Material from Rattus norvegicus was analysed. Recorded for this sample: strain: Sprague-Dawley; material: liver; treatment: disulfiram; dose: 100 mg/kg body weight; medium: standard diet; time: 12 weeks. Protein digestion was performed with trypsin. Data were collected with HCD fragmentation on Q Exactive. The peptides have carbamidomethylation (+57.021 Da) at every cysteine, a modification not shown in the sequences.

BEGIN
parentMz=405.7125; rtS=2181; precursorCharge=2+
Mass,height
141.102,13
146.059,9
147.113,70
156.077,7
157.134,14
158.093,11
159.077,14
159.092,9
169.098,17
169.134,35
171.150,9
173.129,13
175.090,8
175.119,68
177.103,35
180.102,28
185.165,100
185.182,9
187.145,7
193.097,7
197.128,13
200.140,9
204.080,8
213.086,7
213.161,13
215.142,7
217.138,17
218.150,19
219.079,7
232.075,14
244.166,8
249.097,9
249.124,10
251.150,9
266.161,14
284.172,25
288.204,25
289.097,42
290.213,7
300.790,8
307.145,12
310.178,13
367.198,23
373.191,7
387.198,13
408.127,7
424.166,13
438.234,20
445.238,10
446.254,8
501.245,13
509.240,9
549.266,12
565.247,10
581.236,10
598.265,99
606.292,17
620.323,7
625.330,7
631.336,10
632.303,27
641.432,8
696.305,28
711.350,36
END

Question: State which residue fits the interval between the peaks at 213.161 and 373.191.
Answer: Gap of 160.030 observed, consistent with residue mass 160.031 for cysteine (C) with carbamidomethylation.

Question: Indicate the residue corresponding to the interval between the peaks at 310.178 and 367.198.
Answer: Gap: 57.020 | Match: glycine (G) | Residue mass: 57.021

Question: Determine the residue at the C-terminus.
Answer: K = lysine.

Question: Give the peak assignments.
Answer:
147.113,y1
185.165,a2
213.161,b2
289.097,internal CAG
310.178,y2
367.198,y3
373.191,b3
438.234,y4
501.245,b5
581.236,y5-NH3
598.265,y5
711.350,y6

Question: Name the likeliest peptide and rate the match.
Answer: VICAGYK
Confidence in the match: confident, 99%